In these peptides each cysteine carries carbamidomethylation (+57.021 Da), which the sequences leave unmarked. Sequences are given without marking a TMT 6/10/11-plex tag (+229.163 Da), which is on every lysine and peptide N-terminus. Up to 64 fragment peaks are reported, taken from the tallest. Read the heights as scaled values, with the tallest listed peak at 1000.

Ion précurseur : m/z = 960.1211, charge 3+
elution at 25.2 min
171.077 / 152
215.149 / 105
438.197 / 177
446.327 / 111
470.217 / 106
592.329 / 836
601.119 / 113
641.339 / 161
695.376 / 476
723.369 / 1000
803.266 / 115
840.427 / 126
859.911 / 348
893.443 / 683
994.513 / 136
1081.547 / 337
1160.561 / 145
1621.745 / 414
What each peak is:
641.34,y7
840.43,y10
994.51,y12
1081.55,y13
1621.75,y19
859.91,y20²⁺
592.33,b4
723.37,b5
893.44,b7
1160.56,b10
695.38,a5
171.08,int P(+15.99)G
438.20,int P(+15.99)GPP(+15.99)G
ID: GFTGMP(+15.99)GPP(+15.99)GPP(+15.99)GPSGESGPAGASGPAGPR (confidence 0.35)
Observed mass: 2877.341 Da

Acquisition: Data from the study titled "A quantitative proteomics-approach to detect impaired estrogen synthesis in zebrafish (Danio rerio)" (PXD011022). The sample comes from Danio rerio. Sample conditions: material: testis; time: 21 days exposure. Proteins were proteolysed with trypsin. Acquired on Q Exactive.